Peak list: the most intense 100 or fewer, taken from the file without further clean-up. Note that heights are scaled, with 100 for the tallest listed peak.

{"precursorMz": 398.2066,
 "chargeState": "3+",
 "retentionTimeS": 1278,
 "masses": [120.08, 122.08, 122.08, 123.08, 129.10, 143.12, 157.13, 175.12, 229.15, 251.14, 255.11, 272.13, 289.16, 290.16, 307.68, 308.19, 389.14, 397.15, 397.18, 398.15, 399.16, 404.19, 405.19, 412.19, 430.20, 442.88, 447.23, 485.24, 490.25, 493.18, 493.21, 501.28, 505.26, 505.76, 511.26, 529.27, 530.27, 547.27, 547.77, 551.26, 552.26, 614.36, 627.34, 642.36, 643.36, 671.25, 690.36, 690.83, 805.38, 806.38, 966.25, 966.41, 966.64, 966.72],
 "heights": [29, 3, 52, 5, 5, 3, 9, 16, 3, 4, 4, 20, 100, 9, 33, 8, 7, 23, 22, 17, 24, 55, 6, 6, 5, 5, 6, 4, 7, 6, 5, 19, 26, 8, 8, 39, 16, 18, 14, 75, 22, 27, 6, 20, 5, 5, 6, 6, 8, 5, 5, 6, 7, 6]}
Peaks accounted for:
175.12  y1+ +R
289.16  y2+ +N
404.19  y3+ +D
551.26  y4+ +F
547.27  y9++
529.27  b5+
642.36  b6+ +L
272.13  y2-NH3+
511.26  b5-H2O+
129.10  a2+
501.28  a5+
614.36  a6+
430.20  int GRDT
120.08  imm. F
290.16  y2+ isotope
405.19  y3+ isotope
530.27  b5+ isotope
547.77  y9++ isotope
552.26  y4+ isotope
643.36  b6+ isotope
Best candidate: VGRDTLFDNR
Chance of being right: 0.99
Runners-up: n/a
Mods: none; Monoisotopic mass: 1191.5996 Da; Error: -1.4 ppm; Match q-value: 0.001; From protein: aspartate--tRNA ligase (SS50377_10899, V6M612); Protein's organism: Spironucleus salmonicida; Precursor neutral mass: 1191.598 Da

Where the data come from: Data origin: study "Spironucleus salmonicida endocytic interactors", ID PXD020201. Organism of origin: Spironucleus salmonicida. Recorded for this sample: extract: native anti-HA co-immunoprecipitation eluate. Proteins were cut into peptides with trypsin. Instrument: Orbitrap Fusion Lumos.